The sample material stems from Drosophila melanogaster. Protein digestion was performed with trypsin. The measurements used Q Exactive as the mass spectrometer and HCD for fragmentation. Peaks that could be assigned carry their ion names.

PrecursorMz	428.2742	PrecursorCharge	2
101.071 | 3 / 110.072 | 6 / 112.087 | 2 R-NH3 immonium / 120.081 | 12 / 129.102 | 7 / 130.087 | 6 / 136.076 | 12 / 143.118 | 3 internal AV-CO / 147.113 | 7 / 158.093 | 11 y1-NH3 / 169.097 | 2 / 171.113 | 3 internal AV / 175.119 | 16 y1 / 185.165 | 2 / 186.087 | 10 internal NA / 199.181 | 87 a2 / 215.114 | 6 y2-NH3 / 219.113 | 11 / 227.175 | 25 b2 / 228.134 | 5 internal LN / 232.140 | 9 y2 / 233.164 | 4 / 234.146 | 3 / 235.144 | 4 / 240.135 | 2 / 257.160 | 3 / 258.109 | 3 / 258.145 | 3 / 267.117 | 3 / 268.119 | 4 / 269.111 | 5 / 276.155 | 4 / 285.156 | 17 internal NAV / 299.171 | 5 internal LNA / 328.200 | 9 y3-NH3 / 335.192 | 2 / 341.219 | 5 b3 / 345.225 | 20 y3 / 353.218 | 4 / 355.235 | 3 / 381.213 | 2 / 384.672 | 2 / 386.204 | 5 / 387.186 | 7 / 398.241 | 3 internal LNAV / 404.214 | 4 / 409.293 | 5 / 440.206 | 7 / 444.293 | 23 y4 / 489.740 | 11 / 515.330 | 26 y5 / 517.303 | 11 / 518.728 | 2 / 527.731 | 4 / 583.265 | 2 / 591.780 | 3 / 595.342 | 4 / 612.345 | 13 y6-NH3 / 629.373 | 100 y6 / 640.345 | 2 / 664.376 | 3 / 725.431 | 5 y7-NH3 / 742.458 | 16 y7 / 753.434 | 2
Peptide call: LLNAVIGR (prob. 0.99)
Modifications: none | Theoretical neutral mass: 854.5338 Da | Mass error: +0.1 ppm | Matched intensity: 68% | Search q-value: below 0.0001 | From protein: Transient receptor potential cation channel protein painless (pain, Q9W0Y6) | Position in protein: 329-336 | Species: Drosophila melanogaster | Measured neutral mass: 854.534 Da | Residues the ladder does not order: none